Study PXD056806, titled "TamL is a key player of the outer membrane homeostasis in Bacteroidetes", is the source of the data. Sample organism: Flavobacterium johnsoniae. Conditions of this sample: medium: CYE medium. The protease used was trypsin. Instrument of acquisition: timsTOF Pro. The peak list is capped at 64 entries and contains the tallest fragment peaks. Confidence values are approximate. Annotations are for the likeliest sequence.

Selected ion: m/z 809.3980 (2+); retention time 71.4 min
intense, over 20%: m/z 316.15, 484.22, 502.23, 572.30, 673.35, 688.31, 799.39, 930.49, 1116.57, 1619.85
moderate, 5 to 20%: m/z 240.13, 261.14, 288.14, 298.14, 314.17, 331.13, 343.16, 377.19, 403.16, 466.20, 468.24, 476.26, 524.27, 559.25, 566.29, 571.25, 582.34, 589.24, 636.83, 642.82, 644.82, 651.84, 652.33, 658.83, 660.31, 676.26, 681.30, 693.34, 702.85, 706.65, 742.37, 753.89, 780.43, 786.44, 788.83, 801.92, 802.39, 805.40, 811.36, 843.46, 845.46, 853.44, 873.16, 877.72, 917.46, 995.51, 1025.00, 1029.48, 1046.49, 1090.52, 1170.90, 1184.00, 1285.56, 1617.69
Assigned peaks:
mz,ion
930.49,y9
572.30,y5
1116.57,y10
673.35,y6
688.31,b5
484.22,b4-18
502.23,b4
316.15,b3
843.46,y8
660.31,a5
403.16,int DTW
589.24,int DTWW
1046.49,b9
642.82,y11-18^2
786.44,y7
693.34,y12-18^2
298.14,b3-18
651.84,y11^2
First choice: VDTWWSGLTPAEQK
Chance of being right: 99%
Close rivals: none
Matched intensity: 53% | Bonds covered: 7 of 13 | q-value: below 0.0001 | Protein's organism: Flavobacterium johnsoniae | Residues whose order the peaks leave open: V1-T3, P10-K14